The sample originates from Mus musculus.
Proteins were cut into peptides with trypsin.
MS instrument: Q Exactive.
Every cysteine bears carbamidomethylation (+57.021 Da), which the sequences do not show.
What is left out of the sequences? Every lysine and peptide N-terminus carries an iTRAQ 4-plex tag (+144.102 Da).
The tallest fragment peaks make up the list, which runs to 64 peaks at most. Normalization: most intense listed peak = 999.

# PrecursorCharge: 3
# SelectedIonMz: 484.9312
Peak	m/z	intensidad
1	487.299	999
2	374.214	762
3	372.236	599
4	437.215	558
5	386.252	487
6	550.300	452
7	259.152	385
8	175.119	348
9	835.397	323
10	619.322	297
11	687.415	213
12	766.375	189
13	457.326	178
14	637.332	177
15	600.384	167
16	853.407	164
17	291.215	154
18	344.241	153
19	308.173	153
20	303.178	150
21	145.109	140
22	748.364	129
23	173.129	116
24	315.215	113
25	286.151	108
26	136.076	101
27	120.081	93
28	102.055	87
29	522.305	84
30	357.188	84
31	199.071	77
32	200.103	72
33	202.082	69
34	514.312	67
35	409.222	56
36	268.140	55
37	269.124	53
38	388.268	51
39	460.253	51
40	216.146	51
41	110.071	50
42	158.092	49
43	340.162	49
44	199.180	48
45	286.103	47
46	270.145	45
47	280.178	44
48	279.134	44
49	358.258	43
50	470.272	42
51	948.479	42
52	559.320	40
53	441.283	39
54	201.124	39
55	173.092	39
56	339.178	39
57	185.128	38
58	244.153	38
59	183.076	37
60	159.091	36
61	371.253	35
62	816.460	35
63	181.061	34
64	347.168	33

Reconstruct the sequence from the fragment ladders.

The precursor ion at m/z 484.9312 carries charge 3+, so its neutral mass is 1451.772 Da.

y series, C-terminal end first, starting from the mass of water plus a proton (19.018):
y1 175.119: +156.101 = R
y2 303.178: +128.059 = Q
y3 374.214: +71.036 = A
y4 487.299: +113.085 = L/I
y5 600.384: +113.085 = L/I
y6 687.415: +87.031 = S
y7 816.460: +129.045 = E
Last y ion to whole peptide (MH+): 636.32 = a stretch of undetermined residues

b-ion series, N-terminus onward, starting at 1.007 (a proton):
b1 308.173: +307.166 = Y with the terminal +144.10
b2 437.215: +129.042 = E
b3 550.300: +113.085 = L/I
b4 637.332: +87.032 = S
b5 766.375: +129.043 = E
b6 853.407: +87.032 = S

With a calculated mass of 1451.774 Da, YEISESLLAQR is the matched peptide. The masses do not tell L from I, so that choice is not read from the ladders.

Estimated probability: 99%
Matched peaks: 102.055 is immonium E, 136.076 is immonium Y, 145.109 is intact tag, 158.092 is y(1)-NH3, 173.129 is internal-IS-CO, 175.119 is y(1), 185.128 is internal-LA, 200.103 is internal-AQ, 201.124 is internal-IS, 244.153 is y(4) 2+, 280.178 is a(1), 286.151 is y(2)-NH3, 303.178 is y(2), 308.173 is b(1), 357.188 is y(3)-NH3, 374.214 is y(3), 409.222 is a(2), 437.215 is b(2), 470.272 is y(4)-NH3, 487.299 is y(4), 522.305 is a(3), 550.300 is b(3), 600.384 is y(5), 619.322 is b(4)-H2O, 637.332 is b(4), 687.415 is y(6), 748.364 is b(5)-H2O, 766.375 is b(5), 816.460 is y(7), 835.397 is b(6)-H2O, 853.407 is b(6), 948.479 is b(7)-H2O